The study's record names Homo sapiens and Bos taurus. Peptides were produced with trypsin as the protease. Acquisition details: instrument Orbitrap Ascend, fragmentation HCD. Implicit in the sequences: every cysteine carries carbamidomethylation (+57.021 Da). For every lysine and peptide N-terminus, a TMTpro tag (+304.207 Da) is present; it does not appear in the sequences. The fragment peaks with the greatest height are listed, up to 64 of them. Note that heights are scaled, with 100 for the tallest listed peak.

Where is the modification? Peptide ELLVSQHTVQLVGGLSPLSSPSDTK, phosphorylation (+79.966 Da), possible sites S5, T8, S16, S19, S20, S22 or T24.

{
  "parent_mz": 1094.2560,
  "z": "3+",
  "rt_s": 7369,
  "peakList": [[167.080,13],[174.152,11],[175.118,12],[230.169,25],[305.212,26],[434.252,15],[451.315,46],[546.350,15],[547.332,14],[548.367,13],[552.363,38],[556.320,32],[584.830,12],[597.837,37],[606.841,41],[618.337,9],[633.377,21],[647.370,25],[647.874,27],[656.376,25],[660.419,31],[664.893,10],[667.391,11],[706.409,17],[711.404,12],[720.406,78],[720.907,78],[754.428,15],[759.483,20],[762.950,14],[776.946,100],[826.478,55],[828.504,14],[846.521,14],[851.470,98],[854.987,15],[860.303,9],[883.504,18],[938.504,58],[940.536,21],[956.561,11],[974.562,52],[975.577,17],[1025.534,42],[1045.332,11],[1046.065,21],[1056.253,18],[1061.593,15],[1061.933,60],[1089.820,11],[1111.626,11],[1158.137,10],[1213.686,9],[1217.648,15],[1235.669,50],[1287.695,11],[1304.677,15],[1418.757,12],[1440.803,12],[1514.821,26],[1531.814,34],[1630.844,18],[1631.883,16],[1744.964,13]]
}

The modification sits at S16, so the peptide is ELLVSQHTVQLVGGLS[Phospho]PLSSPSDTK. S16 fits y9++ at 618.337, y7 at 1025.534 and y9 at 1235.669; the alternative, S19, fails to. The signal assigned to y6 at 938.504, y7 at 1025.534 and y9 at 1235.669 is compatible with S16 and not with S20. When tested against y5 at 851.470, y6 at 938.504 and y9 at 1235.669, the placement at S16 holds and the placement at S22 does not.

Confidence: secure, 99%
Identified fragments: 776.946: b11++, 851.470: y5, 720.406: b10++, 720.907: b10++ M+1, 938.504: y6, 826.478: b12++, 974.562: b16-H3PO4++, 1235.669: y9, 451.315: y1, 1025.534: y7, 606.841: b8++, 552.363: y2, 597.837: b8-H2O++, 1531.814: y13-H3PO4, 556.320: b7++, 660.419: b3, 647.874: b9-H2O++ M+1, 305.212: intact tag, 647.370: b9-H2O++, 656.376: b9++, 759.483: b4, 883.504: b14++, 754.428: y4, 1217.648: y9-H2O, 854.987: b13++, 1304.677: y10-H3PO4, 1061.593: prec-H3PO4+++, 434.252: b1, 828.504: b5-H2O, 846.521: b5, 547.332: b2, 711.404: b10-H2O++, 956.561: b6-H2O, 1111.626: b7, 667.391: y3, 618.337: y9++